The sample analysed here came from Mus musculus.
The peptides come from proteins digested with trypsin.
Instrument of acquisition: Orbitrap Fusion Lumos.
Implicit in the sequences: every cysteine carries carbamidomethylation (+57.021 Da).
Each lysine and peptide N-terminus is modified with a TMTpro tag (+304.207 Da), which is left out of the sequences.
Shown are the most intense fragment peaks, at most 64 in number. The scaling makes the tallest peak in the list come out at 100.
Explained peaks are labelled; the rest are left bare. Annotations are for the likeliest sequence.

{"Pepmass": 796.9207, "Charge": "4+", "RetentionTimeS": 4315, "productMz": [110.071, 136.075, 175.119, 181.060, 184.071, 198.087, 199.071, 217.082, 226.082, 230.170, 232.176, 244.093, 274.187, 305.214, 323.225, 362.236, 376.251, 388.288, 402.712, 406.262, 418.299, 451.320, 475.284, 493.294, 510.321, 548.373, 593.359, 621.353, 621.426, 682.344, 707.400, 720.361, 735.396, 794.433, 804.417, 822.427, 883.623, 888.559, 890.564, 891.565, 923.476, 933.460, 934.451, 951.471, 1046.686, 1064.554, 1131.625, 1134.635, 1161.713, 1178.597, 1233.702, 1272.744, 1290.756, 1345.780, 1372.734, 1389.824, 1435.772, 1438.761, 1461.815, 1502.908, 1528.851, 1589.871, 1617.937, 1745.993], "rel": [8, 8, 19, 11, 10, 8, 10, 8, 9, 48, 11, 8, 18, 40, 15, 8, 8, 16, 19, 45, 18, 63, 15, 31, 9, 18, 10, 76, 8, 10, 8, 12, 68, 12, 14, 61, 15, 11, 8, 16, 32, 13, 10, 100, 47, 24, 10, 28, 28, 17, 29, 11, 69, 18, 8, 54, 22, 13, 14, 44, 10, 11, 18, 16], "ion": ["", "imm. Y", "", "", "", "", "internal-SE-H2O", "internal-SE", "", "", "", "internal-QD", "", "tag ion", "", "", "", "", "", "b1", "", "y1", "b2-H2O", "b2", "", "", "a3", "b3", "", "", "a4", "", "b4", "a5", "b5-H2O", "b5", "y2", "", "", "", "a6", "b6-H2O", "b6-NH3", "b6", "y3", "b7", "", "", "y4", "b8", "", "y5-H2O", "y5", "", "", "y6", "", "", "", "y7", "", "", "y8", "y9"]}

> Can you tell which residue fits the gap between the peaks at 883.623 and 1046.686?
A difference of 163.063 is observed; it matches tyrosine (Y), residue mass 163.063.

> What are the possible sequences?
TSQNSELNNM[Oxidation]QDLVEDYKK
Reliability: 0.99